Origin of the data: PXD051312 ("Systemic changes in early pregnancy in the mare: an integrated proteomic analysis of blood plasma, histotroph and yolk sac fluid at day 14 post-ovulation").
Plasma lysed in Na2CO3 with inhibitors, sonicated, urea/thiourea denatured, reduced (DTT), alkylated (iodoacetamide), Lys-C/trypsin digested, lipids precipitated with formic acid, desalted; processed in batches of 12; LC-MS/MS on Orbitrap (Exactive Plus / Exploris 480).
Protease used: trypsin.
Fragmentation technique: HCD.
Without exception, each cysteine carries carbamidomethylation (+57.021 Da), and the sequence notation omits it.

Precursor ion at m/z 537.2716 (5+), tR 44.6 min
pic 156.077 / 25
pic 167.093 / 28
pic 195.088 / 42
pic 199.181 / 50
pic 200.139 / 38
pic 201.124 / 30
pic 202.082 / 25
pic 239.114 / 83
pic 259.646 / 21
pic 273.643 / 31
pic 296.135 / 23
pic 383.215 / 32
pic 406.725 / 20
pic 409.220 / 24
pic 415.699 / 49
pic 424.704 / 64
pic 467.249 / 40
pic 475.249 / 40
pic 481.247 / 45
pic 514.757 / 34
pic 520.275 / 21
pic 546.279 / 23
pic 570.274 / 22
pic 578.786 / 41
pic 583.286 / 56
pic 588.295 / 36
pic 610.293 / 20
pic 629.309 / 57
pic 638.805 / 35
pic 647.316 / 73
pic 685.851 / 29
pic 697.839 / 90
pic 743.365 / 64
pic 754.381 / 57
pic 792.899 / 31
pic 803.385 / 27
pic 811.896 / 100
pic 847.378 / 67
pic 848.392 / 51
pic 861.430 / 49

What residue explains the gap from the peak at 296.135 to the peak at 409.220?
Observed 113.085, residue mass 113.084, matched to leucine or isoleucine (L/I).

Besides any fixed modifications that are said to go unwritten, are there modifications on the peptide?
No reportable modification.

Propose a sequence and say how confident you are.
THGIHTSNIVDLTQTDRCLHARH
Posterior probability: 99%
Other candidates: nothing close

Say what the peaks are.
156.077 = y1+; 167.093 = internal HG-CO; 195.088 = internal HG; 202.082 = internal SN; 239.114 = b2+; 273.643 = b5++; 296.135 = b3+; 383.215 = y3+; 409.220 = b4+; 415.699 = b8-H2O++; 424.704 = b8++; 475.249 = y7++; 481.247 = b9++; 520.275 = y4+; 546.279 = b5+; 583.286 = y9++; 588.295 = b11++; 629.309 = b6-H2O+; 638.805 = y10-NH3++; 697.839 = y11++; 754.381 = y12++; 803.385 = y13-NH3++; 811.896 = y13++; 861.430 = y14++